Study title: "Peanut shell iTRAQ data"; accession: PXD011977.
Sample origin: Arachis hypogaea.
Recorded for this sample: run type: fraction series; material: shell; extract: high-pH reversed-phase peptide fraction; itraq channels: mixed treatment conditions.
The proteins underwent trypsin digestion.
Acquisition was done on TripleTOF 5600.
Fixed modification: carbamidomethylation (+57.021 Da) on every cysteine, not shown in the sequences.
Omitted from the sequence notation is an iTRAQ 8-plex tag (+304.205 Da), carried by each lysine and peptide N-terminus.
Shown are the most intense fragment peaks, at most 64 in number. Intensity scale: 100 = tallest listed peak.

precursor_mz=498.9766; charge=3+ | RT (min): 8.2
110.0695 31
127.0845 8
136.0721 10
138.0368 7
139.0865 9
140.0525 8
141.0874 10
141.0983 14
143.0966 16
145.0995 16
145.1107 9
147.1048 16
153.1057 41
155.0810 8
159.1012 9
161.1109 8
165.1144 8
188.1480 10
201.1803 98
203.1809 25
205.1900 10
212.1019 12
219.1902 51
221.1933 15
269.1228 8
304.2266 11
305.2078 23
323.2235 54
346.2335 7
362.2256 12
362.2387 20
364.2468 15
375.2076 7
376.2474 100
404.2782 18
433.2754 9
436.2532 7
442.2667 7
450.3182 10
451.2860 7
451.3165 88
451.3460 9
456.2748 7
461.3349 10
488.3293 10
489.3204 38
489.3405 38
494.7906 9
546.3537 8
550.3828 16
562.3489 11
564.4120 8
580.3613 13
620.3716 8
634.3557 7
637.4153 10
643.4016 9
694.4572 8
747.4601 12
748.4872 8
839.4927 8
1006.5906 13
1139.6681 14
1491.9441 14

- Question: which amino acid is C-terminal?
  Lysine, K.

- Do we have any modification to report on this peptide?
  No modifications to list.

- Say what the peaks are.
  y1 +K = 451.3165, y2 +V = 550.3828, y3 +S = 637.4153, b1 +A = 376.2474, b4 +IPG = 643.4016, y8-H2O(2+) = 494.7906, a2 = 461.3349, int PGG = 212.1019

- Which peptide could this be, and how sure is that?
  AIPGGTGSVK (0.99)